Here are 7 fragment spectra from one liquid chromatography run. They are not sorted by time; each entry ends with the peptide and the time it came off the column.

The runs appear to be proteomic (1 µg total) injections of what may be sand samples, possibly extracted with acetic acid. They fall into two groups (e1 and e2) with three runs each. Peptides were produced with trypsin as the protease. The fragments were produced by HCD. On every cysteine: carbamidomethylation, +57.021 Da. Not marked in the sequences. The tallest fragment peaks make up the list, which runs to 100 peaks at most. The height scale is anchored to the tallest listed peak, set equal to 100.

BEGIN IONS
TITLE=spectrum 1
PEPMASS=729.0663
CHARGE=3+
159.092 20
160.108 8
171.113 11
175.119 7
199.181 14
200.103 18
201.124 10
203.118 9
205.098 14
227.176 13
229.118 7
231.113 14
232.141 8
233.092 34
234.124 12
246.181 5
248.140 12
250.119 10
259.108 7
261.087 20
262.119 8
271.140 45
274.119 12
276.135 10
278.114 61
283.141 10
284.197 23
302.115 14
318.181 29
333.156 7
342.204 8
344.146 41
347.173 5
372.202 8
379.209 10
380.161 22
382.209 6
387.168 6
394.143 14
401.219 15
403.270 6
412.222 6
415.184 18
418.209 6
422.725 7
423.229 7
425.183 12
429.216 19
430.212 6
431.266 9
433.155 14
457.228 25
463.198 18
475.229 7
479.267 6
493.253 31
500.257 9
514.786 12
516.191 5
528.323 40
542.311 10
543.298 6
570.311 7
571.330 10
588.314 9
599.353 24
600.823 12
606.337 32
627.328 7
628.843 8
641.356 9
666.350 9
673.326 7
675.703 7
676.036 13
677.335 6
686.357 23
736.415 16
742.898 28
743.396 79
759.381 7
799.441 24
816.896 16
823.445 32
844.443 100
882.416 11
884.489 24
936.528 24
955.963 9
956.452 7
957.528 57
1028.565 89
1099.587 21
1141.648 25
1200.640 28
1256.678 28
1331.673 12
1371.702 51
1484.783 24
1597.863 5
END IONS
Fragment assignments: 171.113 = internal-GL, 175.119 = y1, 199.181 = internal-LL-CO, 200.103 = internal-AQ, 201.124 = internal-LD-CO, 205.098 = internal-FG, 227.176 = internal-LL, 229.118 = internal-LD, 232.141 = y2, 234.124 = internal-NF-CO, 248.140 = internal-QF-CO, 262.119 = internal-NF, 271.140 = b3, 276.135 = internal-QF, 284.197 = internal-GLL, 318.181 = internal-FGL, 333.156 = internal-QFG, 342.204 = internal-LLD, 344.146 = internal-LDD, 347.173 = internal-AQF, 372.202 = y6(2+), 379.209 = y3, 415.184 = internal-DDIA, 418.209 = b4, 422.725 = y7(2+), 423.229 = y7(2+) isotope, 431.266 = internal-FGLL, 457.228 = internal-LLDD, 475.229 = b5, 479.267 = y8(2+), 493.253 = y4, 514.786 = y9(2+), 571.330 = y10(2+), 588.314 = b6, 606.337 = y5, 628.843 = y11(2+), 686.357 = y12(2+), 742.898 = y13(2+), 743.396 = y6, 799.441 = y14(2+), 844.443 = y7, 884.489 = y16(2+), 957.528 = y8, 1028.565 = y9, 1141.648 = y10, 1256.678 = y11, 1371.702 = y12, 1484.783 = y13, 1597.863 = y14
Peptide candidates: {"AAQFGLLLDDIAITHLNFGR": "99%"}
Probable second peptide in the scan: YNFMDWMTYLSHAPNAVK (3+, m/z 730.01): 246.181 = y2, 278.114 = b2, 425.183 = b3, 599.353 = y6, 736.415 = y7, 823.445 = y8, 936.528 = y9, 1099.587 = y10, 1200.640 = y11, 1331.673 = y12
Recorded at 84.5 min

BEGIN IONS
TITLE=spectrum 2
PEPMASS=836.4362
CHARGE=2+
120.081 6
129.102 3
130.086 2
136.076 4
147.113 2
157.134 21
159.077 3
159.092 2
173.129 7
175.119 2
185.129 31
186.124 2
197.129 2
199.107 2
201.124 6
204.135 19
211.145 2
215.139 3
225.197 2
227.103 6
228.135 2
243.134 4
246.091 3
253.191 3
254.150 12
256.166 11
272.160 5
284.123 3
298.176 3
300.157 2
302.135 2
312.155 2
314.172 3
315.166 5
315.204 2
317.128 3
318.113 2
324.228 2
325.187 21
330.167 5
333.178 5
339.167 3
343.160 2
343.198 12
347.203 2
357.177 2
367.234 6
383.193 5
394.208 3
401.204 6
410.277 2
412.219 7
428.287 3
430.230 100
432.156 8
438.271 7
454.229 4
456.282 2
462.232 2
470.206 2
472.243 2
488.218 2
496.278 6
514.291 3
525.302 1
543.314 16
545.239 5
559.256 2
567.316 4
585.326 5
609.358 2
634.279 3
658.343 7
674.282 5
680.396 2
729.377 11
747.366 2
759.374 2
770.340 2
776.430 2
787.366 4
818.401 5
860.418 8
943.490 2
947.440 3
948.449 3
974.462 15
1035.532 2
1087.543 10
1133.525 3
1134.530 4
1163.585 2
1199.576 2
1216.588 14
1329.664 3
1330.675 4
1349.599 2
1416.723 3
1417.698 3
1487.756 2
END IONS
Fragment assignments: 129.102 = y1-H2O, 130.086 = y1-NH3, 147.113 = y1, 157.134 = a2, 159.077 = internal-AS, 173.129 = internal-SI-CO, 185.129 = b2, 186.124 = y2-H2O, 199.107 = internal-PE-CO, 201.124 = internal-SI, 204.135 = y2, 211.145 = internal-IP, 215.139 = internal-IE-CO, 227.103 = internal-PE, 228.135 = internal-IN, 243.134 = internal-IE, 246.091 = internal-NM, 254.150 = internal-LAS-H2O, 256.166 = b3, 272.160 = internal-LAS, 284.123 = internal-PEG, 300.157 = internal-ADI, 312.155 = internal-SIE-H2O, 315.166 = y3-H2O, 315.204 = a4, 317.128 = internal-NMA, 318.113 = internal-MAD, 325.187 = b4-H2O, 330.167 = internal-SIE, 333.178 = y3, 339.167 = internal-EIN-H2O, 343.198 = b4, 357.177 = internal-EIN, 401.204 = internal-ASIE, 412.219 = y4-H2O, 428.287 = a5, 430.230 = y4, 432.156 = internal-NMAD, 438.271 = b5-H2O, 456.282 = b5, 488.218 = internal-EINM, 525.302 = y5-H2O, 543.314 = y5, 567.316 = b6-H2O, 585.326 = b6, 658.343 = y6, 680.396 = b7-H2O, 729.377 = y7, 860.418 = y8, 943.490 = b9, 974.462 = y9, 1087.543 = y10, 1216.588 = y11, 1329.664 = y12, 1330.675 = y12 isotope
Peptide candidates: {"ALASIEINMADIPEGK": "99%"}
Probable second peptide in the scan: SSFGSAWEALGDDATR (2+, m/z 835.38): 175.119 = y1, 347.203 = y3, 462.232 = y4, 634.279 = y6, 747.366 = y7, 818.401 = y8, 947.440 = y9, 1133.525 = y10
Recorded at 58.3 min

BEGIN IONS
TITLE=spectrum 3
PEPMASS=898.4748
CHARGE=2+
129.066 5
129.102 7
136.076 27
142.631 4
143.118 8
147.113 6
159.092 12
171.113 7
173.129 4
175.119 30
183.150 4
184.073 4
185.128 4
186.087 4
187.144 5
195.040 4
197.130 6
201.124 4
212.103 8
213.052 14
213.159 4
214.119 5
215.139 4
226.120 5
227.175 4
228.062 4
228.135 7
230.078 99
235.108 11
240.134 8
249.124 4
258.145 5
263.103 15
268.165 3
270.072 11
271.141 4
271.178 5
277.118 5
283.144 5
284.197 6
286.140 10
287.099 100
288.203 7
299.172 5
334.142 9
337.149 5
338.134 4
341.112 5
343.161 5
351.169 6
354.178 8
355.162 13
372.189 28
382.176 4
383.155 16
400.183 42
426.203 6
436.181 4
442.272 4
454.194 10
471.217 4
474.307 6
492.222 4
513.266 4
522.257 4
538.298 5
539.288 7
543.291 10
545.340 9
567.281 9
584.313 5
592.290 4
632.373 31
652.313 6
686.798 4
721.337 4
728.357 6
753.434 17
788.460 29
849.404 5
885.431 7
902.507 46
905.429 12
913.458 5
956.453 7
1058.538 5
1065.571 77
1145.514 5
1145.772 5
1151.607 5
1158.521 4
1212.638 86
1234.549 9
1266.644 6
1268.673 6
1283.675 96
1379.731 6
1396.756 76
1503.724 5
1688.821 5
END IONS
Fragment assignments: 136.076 = Y immonium, 143.118 = internal-GI-CO, 171.113 = internal-GI, 175.119 = y1, 185.128 = internal-LA, 213.052 = b2-NH3, 213.159 = internal-VL, 227.175 = internal-IL, 230.078 = b2, 240.134 = internal-VSA-H2O, 258.145 = internal-VSA, 270.072 = b3-NH3, 271.141 = internal-NGV, 271.178 = y2-NH3, 284.197 = internal-GIL, 286.140 = internal-DGI, 287.099 = b3, 288.203 = y2, 372.189 = a4, 382.176 = b4-H2O, 383.155 = b4-NH3, 400.183 = b4, 474.307 = y4, 513.266 = b5, 545.340 = y5, 567.281 = b6-NH3, 632.373 = y6, 788.460 = y8, 902.507 = y9, 1065.571 = y10, 1212.638 = y11, 1266.644 = y12-NH3, 1283.675 = y12, 1379.731 = y13-NH3, 1396.756 = y13
Peptide candidates: {"NDGILAFYNGVSASVLR": "99%"}
Recorded at 74.5 min

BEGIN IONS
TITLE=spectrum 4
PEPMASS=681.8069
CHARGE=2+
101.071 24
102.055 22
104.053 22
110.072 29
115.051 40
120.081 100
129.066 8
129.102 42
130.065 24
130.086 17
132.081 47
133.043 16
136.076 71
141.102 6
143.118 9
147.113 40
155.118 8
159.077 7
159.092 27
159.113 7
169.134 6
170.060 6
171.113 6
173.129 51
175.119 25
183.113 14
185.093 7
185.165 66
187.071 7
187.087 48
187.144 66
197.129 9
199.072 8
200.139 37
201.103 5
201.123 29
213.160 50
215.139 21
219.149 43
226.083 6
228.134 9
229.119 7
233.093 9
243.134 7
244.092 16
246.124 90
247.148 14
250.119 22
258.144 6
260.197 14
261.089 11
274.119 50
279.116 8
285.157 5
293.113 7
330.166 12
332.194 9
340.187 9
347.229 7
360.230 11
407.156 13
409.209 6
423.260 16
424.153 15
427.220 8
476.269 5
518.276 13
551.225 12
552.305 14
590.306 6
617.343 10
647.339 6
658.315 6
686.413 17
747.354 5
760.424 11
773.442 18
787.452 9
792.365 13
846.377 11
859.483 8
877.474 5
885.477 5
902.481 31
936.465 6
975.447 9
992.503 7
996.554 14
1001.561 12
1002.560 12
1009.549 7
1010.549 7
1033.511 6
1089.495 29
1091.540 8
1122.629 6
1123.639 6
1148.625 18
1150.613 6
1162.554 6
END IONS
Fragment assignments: 102.055 = E immonium, 104.053 = M immonium, 129.102 = y1-H2O, 130.086 = y1-NH3, 136.076 = Y immonium, 147.113 = y1, 159.092 = W immonium, 246.124 = a2, 260.197 = y2, 274.119 = b2, 407.156 = internal-NEY, 423.260 = y3, 424.153 = internal-EYM, 552.305 = y4, 975.447 = y7, 1089.495 = y8
Peptide candidates: {"SWNEYMEYLK": "99%"}
Recorded at 60.3 min

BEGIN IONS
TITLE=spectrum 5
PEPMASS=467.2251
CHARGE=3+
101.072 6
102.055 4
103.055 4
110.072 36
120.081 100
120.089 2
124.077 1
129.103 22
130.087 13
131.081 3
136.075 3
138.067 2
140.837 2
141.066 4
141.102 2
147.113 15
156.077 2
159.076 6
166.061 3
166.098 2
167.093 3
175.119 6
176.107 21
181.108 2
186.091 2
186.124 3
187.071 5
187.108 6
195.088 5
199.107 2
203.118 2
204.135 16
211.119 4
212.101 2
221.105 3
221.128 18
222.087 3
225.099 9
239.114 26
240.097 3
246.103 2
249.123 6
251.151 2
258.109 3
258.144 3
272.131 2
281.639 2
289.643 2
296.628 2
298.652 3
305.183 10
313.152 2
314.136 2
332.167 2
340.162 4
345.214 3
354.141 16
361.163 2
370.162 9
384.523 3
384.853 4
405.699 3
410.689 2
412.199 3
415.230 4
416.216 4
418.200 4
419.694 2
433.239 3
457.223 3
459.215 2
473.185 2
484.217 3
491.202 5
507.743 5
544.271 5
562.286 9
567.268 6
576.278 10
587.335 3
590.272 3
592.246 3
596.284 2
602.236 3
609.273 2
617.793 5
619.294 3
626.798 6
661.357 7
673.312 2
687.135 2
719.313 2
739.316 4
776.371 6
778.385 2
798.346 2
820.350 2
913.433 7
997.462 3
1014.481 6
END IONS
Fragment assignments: 101.072 = Q immonium, 102.055 = E immonium, 110.072 = H immonium, 120.081 = F immonium, 129.103 = y1-H2O, 130.087 = y1-NH3, 131.081 = internal-TG-CO, 141.066 = internal-TG-H2O, 147.113 = y1, 159.076 = internal-TG, 186.124 = y2-H2O, 187.108 = y2-NH3, 204.135 = y2, 211.119 = internal-TH-CO, 221.105 = internal-TH-H2O, 221.128 = a2, 239.114 = internal-TH, 240.097 = internal-EQ-H2O, 249.123 = b2, 258.109 = internal-EQ, 305.183 = y3, 340.162 = internal-THT, 354.141 = internal-THD, 361.163 = b6-H2O(2+), 370.162 = b6(2+), 384.523 = y10(3+), 384.853 = y10(3+) isotope, 410.689 = b7-H2O(2+), 415.230 = y4-H2O, 416.216 = y4-NH3, 418.200 = y11(3+), 419.694 = b7(2+), 433.239 = y4, 457.223 = y8(2+), 484.217 = b8(2+), 491.202 = internal-HTHD, 507.743 = y9(2+), 544.271 = y5-H2O, 562.286 = y5, 567.268 = y10-H2O(2+), 576.278 = y10(2+), 617.793 = y11-H2O(2+), 626.798 = y11(2+), 661.357 = y6, 739.316 = b6, 776.371 = y7, 913.433 = y8, 997.462 = y9-NH3, 1014.481 = y9
Peptide candidates: {"FTHTHDVEQTGK": "99%"}
Recorded at 8.0 min

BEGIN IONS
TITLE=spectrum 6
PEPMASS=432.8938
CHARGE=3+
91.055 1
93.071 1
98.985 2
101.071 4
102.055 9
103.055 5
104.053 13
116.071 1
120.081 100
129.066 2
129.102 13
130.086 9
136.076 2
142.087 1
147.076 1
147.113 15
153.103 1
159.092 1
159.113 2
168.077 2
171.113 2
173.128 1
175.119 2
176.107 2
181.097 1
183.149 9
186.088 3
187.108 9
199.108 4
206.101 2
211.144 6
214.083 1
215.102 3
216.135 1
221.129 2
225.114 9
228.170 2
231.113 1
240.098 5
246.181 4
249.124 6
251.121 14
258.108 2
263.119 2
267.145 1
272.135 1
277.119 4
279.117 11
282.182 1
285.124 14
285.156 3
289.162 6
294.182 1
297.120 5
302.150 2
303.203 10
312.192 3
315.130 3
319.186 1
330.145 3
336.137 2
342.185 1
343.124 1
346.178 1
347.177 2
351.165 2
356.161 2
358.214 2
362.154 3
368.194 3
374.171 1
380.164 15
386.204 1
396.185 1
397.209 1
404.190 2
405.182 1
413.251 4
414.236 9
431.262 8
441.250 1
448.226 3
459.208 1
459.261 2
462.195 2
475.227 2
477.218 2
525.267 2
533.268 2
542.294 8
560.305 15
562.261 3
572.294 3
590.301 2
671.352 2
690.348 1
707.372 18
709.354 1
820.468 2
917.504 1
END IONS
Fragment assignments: 101.071 = Q immonium, 102.055 = E immonium, 104.053 = M immonium, 120.081 = F immonium, 129.102 = y1-H2O, 130.086 = y1-NH3, 147.113 = y1, 171.113 = internal-TP-CO, 181.097 = internal-TP-H2O, 183.149 = internal-PL-CO, 186.088 = internal-QG, 199.108 = internal-TP, 211.144 = internal-PL, 216.135 = y4(2+), 221.129 = internal-FT-CO, 228.170 = y2-H2O, 231.113 = internal-FT-H2O, 240.098 = internal-EQ-H2O, 246.181 = y2, 249.124 = internal-FT, 251.121 = a2, 258.108 = internal-EQ, 277.119 = internal-FE, 279.117 = b2, 285.156 = internal-QGV, 294.182 = internal-TPL-H2O, 297.120 = internal-EQG-H2O, 303.203 = y3, 312.192 = internal-TPL, 315.130 = internal-EQG, 346.178 = internal-FTP, 358.214 = internal-PLF, 362.154 = b3-H2O, 380.164 = b3, 413.251 = y4-H2O, 414.236 = y4-NH3, 431.262 = y4, 459.208 = b4-H2O, 459.261 = y8(2+), 477.218 = b4, 542.294 = y5-H2O, 560.305 = y5, 572.294 = b5-H2O, 590.301 = b5, 690.348 = y6-NH3, 707.372 = y6, 917.504 = y8
Peptide candidates: {"MFTPLFEQGVK": "99%"}
Recorded at 53.8 min

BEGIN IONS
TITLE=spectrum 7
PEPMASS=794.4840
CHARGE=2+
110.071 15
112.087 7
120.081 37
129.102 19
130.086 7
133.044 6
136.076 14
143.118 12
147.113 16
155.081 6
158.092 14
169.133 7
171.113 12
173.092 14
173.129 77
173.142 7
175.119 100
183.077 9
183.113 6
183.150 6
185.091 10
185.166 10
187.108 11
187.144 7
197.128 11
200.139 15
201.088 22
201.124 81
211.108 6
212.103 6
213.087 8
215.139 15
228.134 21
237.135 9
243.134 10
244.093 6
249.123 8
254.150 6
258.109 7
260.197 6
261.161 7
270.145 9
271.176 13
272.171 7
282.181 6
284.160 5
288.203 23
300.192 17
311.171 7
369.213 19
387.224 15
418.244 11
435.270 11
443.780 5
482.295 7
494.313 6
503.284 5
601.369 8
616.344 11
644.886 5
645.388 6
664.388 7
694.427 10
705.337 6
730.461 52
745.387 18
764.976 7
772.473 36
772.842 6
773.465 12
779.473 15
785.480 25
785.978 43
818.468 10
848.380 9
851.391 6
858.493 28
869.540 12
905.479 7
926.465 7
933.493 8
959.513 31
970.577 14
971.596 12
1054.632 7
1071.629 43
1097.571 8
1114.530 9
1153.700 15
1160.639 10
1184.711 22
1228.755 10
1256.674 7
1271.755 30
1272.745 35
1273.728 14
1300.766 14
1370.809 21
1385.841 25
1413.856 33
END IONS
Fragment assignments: 112.087 = R-NH3 immonium, 120.081 = F immonium, 158.092 = y1-NH3, 169.133 = internal-PV-CO, 173.129 = a2, 175.119 = y1, 183.113 = b2-H2O, 187.108 = internal-VS, 187.144 = internal-LT-CO, 197.128 = internal-PV, 201.124 = b2, 215.139 = internal-LT, 261.161 = internal-FL, 271.176 = y2-NH3, 282.181 = b3-H2O, 288.203 = y2, 300.192 = b3, 369.213 = b4-H2O, 387.224 = b4, 418.244 = y3-NH3, 435.270 = y3, 443.780 = y7(2+), 482.295 = b5-H2O, 494.313 = y8(2+), 601.369 = y10(2+), 644.886 = y11(2+), 645.388 = y11(2+) isotope, 694.427 = y12(2+), 730.461 = y6, 785.480 = prec-H2O(2+), 785.978 = prec-NH3(2+), 858.493 = b8, 869.540 = y7-NH3, 970.577 = y8-NH3, 1054.632 = b10, 1071.629 = y9-NH3, 1153.700 = b11, 1184.711 = y10-NH3, 1271.755 = y11-NH3, 1300.766 = b12, 1370.809 = y12-NH3, 1413.856 = b13
Peptide candidates: {"SIVSLTTRPVVFLR": "99%"}
Recorded at 55.6 min